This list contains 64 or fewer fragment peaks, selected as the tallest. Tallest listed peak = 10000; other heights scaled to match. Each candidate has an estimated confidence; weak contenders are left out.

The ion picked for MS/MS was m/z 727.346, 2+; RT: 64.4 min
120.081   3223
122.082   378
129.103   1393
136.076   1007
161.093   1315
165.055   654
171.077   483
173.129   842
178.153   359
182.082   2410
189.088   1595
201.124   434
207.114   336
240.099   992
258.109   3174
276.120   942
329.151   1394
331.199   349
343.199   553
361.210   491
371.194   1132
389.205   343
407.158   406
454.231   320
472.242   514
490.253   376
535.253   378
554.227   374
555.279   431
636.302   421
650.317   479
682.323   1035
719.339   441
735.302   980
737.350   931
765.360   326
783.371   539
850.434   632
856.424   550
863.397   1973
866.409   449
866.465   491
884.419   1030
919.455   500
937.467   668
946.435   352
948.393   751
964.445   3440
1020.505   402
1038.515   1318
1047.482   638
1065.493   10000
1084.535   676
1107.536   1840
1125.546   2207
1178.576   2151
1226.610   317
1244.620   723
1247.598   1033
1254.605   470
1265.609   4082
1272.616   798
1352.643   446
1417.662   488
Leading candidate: TSSITTKFGDSFY - 99%
Modified residues: none; Molecular formula: C66H96N14O23; Explained intensity: 77%; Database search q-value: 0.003; Taxon: Homo sapiens
Matched peaks:
  120.081 F immonium
  136.076 Y immonium
  161.093 a2
  171.077 b2-H2O
  173.129 int SI-CO
  182.082 y1
  189.088 b2
  201.124 int SI
  258.109 b3-H2O
  276.120 b3
  329.151 y2
  331.199 int TTK
  361.210 a4
  371.194 b4-H2O
  389.205 b4
  407.158 int FGDS
  472.242 b5-H2O
  490.253 b5
  735.302 y6
  863.397 y7
  866.465 b8
  946.435 y8-H2O
  964.445 y8
  1020.505 b10-H2O
  1038.515 b10
  1047.482 y9-H2O
  1065.493 y9
  1107.536 b11-H2O
  1125.546 b11
  1178.576 y10
  1244.620 a12
  1247.598 y11-H2O
  1254.605 b12-H2O
  1265.609 y11
  1272.616 b12
  1352.643 y12

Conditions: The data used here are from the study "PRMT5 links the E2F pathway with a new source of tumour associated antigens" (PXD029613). Organism(s): Homo sapiens. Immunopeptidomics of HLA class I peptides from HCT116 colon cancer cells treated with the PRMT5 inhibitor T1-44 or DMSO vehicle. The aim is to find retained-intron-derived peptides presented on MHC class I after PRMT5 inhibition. Recorded for this sample: strain: HCT116; material: colon cancer cells. Proteolytic digestion was not part of the sample preparation. Instrument = Orbitrap Fusion Lumos.